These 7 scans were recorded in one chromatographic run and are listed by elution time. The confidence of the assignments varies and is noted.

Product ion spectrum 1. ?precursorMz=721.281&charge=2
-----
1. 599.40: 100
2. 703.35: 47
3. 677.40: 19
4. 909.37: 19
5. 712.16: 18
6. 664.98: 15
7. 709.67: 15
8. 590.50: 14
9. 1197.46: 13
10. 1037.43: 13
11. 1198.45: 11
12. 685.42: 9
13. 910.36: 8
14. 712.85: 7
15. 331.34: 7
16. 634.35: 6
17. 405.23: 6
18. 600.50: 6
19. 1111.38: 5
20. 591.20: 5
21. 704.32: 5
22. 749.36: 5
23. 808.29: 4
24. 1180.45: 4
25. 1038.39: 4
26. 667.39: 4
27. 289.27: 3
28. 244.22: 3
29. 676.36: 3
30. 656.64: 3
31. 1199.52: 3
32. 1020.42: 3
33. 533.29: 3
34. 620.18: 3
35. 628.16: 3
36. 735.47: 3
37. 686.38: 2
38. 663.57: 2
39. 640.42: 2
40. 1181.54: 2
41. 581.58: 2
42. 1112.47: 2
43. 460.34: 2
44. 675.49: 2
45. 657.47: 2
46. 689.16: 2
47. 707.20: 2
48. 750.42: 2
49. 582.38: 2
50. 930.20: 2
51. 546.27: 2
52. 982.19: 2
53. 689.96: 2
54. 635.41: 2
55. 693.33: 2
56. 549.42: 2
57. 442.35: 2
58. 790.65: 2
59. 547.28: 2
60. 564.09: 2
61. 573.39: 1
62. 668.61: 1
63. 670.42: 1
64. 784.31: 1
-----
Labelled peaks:
ion	m/z
y2	244.22
y3	331.34
y4	460.34
y6	735.47
y7	909.37
y8	1037.43
y9	1197.46
y9^2+	599.40
y10^2+	664.98
b3	405.23
b4	533.29
b8	1111.38
b9	1198.45
y8-NH3	1020.42
y9-H2O^2+	590.50
precursor-H2O^2+	712.16
y7 isotope	910.36
y8 isotope	1038.39
b8 isotope	1112.47
b9 isotope	1199.52
Peptide: LMC(cam)QC(pam)DC(cam)ESPK
Estimated probability: 0.90
Not ruled out: nothing close
Measured neutral mass: 1440.547 Da
Order taken from the database: D6-C7, P10-K11

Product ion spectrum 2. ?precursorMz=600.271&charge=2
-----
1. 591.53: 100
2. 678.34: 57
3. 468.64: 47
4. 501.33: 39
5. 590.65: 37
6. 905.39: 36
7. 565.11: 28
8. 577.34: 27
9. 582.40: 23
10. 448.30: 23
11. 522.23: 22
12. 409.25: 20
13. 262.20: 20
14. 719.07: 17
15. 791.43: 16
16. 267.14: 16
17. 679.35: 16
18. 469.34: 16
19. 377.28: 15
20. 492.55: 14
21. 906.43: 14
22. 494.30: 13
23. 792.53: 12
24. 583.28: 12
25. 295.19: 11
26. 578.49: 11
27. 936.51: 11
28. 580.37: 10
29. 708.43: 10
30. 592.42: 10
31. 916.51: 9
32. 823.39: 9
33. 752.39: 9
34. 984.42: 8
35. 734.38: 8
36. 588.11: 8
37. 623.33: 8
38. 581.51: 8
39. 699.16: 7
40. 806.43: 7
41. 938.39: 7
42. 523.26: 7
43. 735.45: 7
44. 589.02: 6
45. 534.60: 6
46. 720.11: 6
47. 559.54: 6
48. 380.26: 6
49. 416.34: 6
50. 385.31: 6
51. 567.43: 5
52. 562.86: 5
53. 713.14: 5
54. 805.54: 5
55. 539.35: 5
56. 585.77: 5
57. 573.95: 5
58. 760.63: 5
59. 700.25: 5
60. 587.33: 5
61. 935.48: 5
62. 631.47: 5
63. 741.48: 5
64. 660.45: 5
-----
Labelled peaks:
ion	m/z
y2	262.20
y3	377.28
y4	448.30
y5	577.34
y6	678.34
y7	791.43
y8	905.39
b2	295.19
b3	409.25
b4	522.23
b5	623.33
b6	752.39
b7	823.39
b8	938.39
y6-H2O	660.45
b6-H2O	734.38
b7-H2O	805.54
b7-NH3	806.43
a2	267.14
a4	494.30
precursor-H2O^2+	591.53
b4 isotope	523.26
y5 isotope	578.49
y6 isotope	679.35
y8 isotope	906.43
Peptide: MYNLTEAN(deam)SR
Estimated probability: 0.99
Not ruled out: nothing close
Measured neutral mass: 1198.527 Da
Order taken from the database: M1-Y2, S9-R10

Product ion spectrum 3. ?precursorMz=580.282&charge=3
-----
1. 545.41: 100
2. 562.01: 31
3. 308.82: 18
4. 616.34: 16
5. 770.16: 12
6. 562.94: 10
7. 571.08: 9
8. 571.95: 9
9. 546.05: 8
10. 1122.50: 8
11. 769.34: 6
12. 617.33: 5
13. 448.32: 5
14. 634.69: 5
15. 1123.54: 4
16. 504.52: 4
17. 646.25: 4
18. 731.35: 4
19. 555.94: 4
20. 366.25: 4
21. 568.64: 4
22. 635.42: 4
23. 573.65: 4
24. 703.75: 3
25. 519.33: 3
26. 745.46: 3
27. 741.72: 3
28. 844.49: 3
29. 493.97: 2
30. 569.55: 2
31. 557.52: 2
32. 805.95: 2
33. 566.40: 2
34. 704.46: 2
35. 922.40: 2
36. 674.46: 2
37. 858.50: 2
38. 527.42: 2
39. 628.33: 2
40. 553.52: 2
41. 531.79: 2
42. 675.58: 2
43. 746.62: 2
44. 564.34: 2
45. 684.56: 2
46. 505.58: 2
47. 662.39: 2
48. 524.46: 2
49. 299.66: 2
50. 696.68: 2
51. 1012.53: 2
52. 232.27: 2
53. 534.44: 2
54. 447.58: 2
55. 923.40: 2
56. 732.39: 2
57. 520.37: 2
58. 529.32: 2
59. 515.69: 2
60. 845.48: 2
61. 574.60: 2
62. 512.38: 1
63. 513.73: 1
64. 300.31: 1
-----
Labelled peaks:
ion	m/z
y4	448.32
y5	519.33
y6	616.34
y6^2+	308.82
y7	731.35
y7^2+	366.25
y10^2+	555.94
y14^2+	769.34
b6	628.33
b8	844.49
b9^2+	504.52
b10	1122.50
b10^2+	562.01
y15-H2O^3+ or y15-NH3^3+	545.41
y6 isotope	617.33
y7 isotope	732.39
b8 isotope	845.48
b10 isotope	1123.54
Peptide: SIGKLESEYDPATDGR picked at isotope +1
Estimated probability: 0.99
Not ruled out: nothing close
Measured neutral mass: 1737.824 Da (M+1 peak)
Order taken from the database: S1-I2, G3-E6, S7-E8, T13-R16

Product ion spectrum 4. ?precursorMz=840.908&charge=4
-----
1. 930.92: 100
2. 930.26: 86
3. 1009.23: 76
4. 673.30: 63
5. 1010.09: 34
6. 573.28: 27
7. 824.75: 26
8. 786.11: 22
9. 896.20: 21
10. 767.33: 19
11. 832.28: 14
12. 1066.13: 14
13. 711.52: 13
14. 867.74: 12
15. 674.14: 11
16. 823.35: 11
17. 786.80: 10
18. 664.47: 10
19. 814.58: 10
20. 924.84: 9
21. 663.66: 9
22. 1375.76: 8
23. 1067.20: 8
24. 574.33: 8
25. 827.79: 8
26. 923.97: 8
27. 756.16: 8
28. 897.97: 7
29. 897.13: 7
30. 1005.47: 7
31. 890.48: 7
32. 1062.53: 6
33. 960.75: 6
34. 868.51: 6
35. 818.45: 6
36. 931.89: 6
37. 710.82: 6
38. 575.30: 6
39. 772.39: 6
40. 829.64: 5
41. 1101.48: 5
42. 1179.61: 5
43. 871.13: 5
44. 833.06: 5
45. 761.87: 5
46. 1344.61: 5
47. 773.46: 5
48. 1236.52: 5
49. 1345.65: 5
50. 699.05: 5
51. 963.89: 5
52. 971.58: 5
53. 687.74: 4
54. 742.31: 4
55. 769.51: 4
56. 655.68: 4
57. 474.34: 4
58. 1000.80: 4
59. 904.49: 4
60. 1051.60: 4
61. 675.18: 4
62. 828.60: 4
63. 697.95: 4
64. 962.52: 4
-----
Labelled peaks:
ion	m/z
y15^2+	867.74
y16^2+	896.20
y17^2+	960.75
y18^2+	1009.23
y19^2+	1066.13
y20^2+	1101.48
y21^3+	767.33
y23^3+	824.75
y26^3+	930.26
b4	474.34
b5	573.28
b8	890.48
b9	1005.47
b10	1062.53
b13	1344.61
b16^2+	814.58
y18^3+ or b13^2+	673.30
b15^2+ or y22^3+	786.11
b5 isotope	574.33
b13 isotope	1345.65
Peptide: TKEDVPGYN(deam)GPANPEGPVYSVPVKDNPPHER
Estimated probability: 0.95
Not ruled out: nothing close
Measured neutral mass: 3359.603 Da
Order taken from the database: T1-D4, P6-Y8, P17-R31

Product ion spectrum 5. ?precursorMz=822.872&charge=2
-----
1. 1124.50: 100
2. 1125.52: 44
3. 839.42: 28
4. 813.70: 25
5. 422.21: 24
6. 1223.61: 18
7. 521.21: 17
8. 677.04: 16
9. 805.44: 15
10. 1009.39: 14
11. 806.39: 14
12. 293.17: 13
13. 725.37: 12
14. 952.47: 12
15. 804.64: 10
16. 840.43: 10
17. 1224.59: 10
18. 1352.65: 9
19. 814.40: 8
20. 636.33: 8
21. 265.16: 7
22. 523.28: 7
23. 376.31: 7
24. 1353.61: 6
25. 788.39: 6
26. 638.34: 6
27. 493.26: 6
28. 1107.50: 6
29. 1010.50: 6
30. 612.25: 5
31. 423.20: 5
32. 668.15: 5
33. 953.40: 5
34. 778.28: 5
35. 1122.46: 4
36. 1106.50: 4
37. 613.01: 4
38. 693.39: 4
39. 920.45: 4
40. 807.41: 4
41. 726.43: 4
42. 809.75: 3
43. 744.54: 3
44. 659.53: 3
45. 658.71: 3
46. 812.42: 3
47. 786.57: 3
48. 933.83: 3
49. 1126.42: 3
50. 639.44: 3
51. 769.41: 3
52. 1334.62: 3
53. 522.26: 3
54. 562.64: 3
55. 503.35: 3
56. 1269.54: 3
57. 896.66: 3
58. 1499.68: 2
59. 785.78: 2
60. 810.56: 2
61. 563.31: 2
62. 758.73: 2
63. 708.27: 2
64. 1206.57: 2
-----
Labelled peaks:
ion	m/z
y3	376.31
y4	523.28
y5	638.34
y6	725.37
y7	839.42
y8	952.47
y9	1009.39
y10	1124.50
y11	1223.61
y12	1352.65
y12^2+	677.04
b2	293.17
b3	422.21
b4	521.21
b5	636.33
b6	693.39
b7	806.39
b8	920.45
b10	1122.46
b11	1269.54
y6-NH3	708.27
y10-H2O	1106.50
y10-NH3	1107.50
y11-NH3	1206.57
y12-H2O	1334.62
b4-H2O	503.35
b7-H2O	788.39
a2	265.16
a4	493.26
precursor-H2O^2+	813.70
b3 isotope	423.20
b4 isotope	522.26
y5 isotope	639.44
y6 isotope	726.43
b7 isotope	807.41
y7 isotope	840.43
y8 isotope	953.40
y9 isotope	1010.50
y10 isotope	1125.52
y11 isotope	1224.59
Peptide: YEEVN(deam)GINSDFTQK
Estimated probability: 0.99
Not ruled out: nothing close
Measured neutral mass: 1643.729 Da
Order taken from the database: Y1-E2, T12-K14

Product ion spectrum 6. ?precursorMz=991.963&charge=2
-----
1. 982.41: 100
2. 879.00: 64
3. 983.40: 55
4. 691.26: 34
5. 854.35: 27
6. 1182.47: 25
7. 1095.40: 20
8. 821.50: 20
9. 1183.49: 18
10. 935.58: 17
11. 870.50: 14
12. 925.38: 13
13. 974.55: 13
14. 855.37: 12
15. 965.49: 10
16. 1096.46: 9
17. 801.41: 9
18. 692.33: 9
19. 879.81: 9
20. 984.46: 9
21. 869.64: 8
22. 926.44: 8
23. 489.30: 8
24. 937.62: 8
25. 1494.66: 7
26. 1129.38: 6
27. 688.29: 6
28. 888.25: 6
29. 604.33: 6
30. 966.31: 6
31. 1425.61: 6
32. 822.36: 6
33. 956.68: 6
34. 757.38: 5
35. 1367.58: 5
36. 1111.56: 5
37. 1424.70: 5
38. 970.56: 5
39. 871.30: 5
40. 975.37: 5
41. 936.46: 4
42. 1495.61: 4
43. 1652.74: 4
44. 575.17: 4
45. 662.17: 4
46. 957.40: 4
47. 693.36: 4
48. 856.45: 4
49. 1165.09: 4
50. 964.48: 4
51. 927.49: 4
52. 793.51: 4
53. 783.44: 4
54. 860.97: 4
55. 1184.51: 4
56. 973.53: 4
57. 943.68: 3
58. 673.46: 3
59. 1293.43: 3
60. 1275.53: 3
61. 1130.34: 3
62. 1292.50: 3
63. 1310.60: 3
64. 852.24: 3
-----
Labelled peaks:
ion	m/z
y5	489.30
y6	604.33
y7	691.26
y8	854.35
y9	925.38
y10	982.41
y11	1095.40
y12	1182.47
y13	1310.60
y14	1367.58
y15	1424.70
y17^2+	821.50
y18^2+	879.00
y19^2+	935.58
b8	801.41
b9	888.25
b12	1129.38
b15	1494.66
b17	1652.74
y10-H2O	964.48
y10-NH3	965.49
b8-H2O	783.44
b12-H2O	1111.56
b13-NH3	1275.53
a10	973.53
y7 isotope	692.33
y8 isotope	855.37
y9 isotope	926.44
y10-NH3 isotope	966.31
y11 isotope	1096.46
b12 isotope	1130.34
y12 isotope	1183.49
y15 isotope	1425.61
b15 isotope	1495.61
Peptide: ILN(deam)GC(cam)GGQSIGAYSDSAGVR
Estimated probability: 0.95
Not ruled out: nothing close
Measured neutral mass: 1981.911 Da
Order taken from the database: G4-C5, S16-A17, G18-R20

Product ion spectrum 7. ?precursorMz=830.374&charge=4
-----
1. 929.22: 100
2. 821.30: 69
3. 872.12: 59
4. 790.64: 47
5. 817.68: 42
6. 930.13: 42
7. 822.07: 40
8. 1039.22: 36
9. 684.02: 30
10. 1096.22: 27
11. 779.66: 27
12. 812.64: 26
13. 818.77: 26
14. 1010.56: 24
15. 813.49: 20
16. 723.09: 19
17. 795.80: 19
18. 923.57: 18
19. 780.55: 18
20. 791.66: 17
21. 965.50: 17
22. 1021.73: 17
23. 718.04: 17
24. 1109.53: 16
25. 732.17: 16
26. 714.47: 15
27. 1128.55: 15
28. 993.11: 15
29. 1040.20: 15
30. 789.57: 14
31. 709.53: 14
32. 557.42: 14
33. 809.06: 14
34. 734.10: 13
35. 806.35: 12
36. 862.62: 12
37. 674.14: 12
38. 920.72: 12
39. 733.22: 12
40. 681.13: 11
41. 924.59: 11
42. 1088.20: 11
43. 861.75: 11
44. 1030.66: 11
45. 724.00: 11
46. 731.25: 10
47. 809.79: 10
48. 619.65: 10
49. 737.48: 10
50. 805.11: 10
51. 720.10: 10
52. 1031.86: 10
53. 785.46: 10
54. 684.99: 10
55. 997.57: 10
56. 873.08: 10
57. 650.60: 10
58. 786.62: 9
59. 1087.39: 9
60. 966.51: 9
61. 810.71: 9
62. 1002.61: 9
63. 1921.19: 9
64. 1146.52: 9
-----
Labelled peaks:
ion	m/z
y11^2+	684.02
y13^2+	790.64
y14^2+	872.12
y15^2+	929.22
y16^2+	1010.56
y16^3+	674.14
y17^2+	1039.22
y18^2+	1096.22
y18^3+	731.25
y19^3+	785.46
b6	737.48
b8	965.50
b9	1128.55
b11^2+	650.60
b8 isotope	966.51
Peptide: YSQKDDLDYNGYNYNVPLQMYDNN(deam)SKR
Estimated probability: 0.35
Not ruled out: YSQKDDLDYNGYNYNVPLQMYDN(deam)NSKR, probability 0.35; YSQKDDLDYNGYNYNVPLQ(deam)MYDNNSKR, probability 0.15
The peaks do not settle the modification site.
Measured neutral mass: 3317.467 Da

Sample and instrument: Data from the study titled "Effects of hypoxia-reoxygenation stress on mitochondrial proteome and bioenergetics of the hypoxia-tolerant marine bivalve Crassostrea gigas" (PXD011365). Sample organism: Magallana gigas. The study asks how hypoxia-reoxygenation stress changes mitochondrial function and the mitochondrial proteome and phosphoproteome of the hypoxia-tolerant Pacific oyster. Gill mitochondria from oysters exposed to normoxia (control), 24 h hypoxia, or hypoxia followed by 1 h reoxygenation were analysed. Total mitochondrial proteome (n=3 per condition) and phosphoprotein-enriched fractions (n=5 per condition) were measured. Experimental condition: material: gill mitochondria; extract: phosphoprotein-enriched mitochondrial proteins. The protein sample was treated with trypsin for digestion. Precursor fragmentation: CID. The fragment scans are low resolution (about ±0.5 m/z).